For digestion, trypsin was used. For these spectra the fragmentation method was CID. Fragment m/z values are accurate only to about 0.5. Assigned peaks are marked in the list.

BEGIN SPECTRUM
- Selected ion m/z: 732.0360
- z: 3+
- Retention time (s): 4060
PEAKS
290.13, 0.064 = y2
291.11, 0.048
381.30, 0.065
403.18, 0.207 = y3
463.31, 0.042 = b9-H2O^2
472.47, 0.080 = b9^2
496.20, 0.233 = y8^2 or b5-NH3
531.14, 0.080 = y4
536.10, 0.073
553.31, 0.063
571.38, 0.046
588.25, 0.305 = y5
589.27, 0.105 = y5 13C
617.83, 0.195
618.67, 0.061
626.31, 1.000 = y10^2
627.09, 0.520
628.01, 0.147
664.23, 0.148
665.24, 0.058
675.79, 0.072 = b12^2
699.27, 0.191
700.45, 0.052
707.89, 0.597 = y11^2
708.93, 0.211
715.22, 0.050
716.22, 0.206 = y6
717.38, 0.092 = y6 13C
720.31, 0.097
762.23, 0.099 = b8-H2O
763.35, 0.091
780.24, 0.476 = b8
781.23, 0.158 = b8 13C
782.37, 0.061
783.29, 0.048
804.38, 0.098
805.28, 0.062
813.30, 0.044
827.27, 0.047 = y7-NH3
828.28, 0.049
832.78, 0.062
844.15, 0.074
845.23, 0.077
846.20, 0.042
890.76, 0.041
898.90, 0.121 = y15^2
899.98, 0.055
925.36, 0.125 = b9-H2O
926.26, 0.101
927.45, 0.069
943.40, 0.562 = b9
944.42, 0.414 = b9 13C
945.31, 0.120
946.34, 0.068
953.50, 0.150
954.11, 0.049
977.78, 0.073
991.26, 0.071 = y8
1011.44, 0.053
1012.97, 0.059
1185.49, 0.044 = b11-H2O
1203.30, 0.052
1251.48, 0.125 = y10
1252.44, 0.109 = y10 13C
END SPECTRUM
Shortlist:
1) QIGVN[Deamidated]GPIYPYFQQGQLDR: 95%
Mods: deamidation on N5; Elemental formula: C100H148N26O30; Calculated monoisotopic mass: 2193.0855 Da; Measured neutral mass: 2193.086 Da; Order not fixed by the main ion series: Q1-V4, N5-I8, P10-Y11, D18-R19